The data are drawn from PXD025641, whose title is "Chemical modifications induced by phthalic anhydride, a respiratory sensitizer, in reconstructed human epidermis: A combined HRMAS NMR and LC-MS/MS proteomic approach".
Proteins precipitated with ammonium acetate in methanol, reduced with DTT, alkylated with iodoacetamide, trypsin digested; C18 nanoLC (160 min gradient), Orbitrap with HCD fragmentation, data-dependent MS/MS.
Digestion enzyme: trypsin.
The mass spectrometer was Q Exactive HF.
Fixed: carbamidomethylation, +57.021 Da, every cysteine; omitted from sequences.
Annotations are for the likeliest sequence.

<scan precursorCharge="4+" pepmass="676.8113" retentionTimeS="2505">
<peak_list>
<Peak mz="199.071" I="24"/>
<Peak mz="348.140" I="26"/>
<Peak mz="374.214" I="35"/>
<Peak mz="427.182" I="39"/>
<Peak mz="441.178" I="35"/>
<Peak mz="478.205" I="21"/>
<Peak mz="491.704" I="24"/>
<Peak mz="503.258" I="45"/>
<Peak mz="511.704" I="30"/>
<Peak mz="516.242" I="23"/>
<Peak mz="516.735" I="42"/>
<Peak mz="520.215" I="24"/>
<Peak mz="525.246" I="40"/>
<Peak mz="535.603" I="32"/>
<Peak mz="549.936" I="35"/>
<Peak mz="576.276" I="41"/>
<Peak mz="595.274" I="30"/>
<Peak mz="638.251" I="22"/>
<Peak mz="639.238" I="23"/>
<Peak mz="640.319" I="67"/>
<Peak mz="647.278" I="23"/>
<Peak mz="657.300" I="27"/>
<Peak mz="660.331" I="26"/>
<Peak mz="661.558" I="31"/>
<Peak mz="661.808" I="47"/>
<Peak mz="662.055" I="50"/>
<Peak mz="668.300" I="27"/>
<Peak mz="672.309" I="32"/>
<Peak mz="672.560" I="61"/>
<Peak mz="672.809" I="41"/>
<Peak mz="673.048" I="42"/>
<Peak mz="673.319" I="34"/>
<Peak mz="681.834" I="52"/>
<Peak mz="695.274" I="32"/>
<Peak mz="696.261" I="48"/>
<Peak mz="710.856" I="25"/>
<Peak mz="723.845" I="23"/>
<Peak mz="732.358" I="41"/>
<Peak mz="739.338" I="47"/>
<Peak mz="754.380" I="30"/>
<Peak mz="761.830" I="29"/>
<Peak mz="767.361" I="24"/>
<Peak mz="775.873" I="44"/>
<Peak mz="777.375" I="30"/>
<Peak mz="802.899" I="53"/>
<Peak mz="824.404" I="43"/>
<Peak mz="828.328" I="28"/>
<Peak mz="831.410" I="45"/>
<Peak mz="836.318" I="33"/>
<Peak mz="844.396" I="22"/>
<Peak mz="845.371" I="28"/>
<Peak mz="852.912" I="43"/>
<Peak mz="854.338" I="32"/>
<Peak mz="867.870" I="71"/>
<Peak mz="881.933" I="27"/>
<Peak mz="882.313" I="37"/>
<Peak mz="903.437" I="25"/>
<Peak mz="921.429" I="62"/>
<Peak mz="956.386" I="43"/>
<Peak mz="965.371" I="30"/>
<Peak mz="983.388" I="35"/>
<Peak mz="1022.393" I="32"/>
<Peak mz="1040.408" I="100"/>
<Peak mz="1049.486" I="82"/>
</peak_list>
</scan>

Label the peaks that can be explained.
374.214 -> y_3 +QAR; 503.258 -> y_4 +E; 640.319 -> y_5 +H; 777.375 -> y_6 +H; 921.429 -> y_8 +GS; 1049.486 -> y_9 +Q; 525.246 -> y_9^2; 681.834 -> y_12^2 +GVR[Deamidated]; 732.358 -> y_13^2 +T; 775.873 -> y_14^2 +S; 824.404 -> y_15^2 +P; 549.936 -> y_15^3; 852.912 -> y_16^2 +G; 903.437 -> y_17^2 +T; 595.274 -> b_17^3; 516.242 -> y_9-H2O^2; 516.735 -> y_9-NH3^2; 673.319 -> y_12-NH3^2; 723.845 -> y_13-NH3^2; 767.361 -> y_14-NH3^2; 844.396 -> y_16-NH3^2; 199.071 -> b_2-NH3; 638.251 -> b_6-H2O; 639.238 -> b_6-NH3; 695.274 -> b_7-H2O; 696.261 -> b_7-NH3; 348.140 -> b_7-H2O^2; 441.178 -> b_8-H2O^2; 983.388 -> b_9-NH3; 491.704 -> b_9-H2O^2; 1040.408 -> b_10-NH3; 520.215 -> b_10-H2O^2; 672.309 -> precursor-H2O^4; 672.560 -> precursor-NH3^4; 672.809 -> precursor-NH3^4 M+1

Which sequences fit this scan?
* QSESSHGWTGPSTGVR[Deamidated]QGSHHEQAR - 90%

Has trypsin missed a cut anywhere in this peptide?
None.

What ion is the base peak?
Identity of m/z 1040.408: b_10-NH3 - the first 10 residues (QSESSHGWTG), charge 1+ after loss of ammonia.

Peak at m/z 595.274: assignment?
The m/z 595.274 peak is b_17^3, meaning the first 17 residues (QSESSHGWTGPSTGVRQ), charge 3+.